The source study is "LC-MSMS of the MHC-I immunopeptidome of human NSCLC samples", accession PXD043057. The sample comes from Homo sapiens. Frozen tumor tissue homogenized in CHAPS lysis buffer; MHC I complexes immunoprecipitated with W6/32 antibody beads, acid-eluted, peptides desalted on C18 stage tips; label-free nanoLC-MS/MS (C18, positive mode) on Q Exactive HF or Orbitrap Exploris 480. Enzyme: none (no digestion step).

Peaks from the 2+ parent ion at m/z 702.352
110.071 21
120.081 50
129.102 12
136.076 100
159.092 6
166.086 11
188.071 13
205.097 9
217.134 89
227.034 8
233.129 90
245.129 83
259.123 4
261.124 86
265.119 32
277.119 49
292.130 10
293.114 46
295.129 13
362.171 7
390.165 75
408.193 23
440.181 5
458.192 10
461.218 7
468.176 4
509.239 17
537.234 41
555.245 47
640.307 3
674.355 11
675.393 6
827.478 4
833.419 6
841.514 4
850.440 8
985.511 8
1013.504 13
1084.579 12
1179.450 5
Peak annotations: 205.097 is y1 | 292.130 is y2 | 640.307 is b5 | 850.440 is b7 | 1013.504 is b8 | 833.419 is b7-NH3 | 985.511 is a8 | 136.076 is immonium Y | 159.092 is immonium W
Putative peptide: QEPREPLYVSW
Certainty: fairly high, 90%
Lower-ranked matches: none in contention
PTMs: none
Chemical formula: C65H94N16O19
Calculated mass: 1402.6881 Da
Intensity explained: 16%
Protein: DENN domain-containing protein 4C (DENND4C, Q5VZ89)
Protein's organism: Homo sapiens
Order not fixed by the main ion series: Q1-E5, P6-L7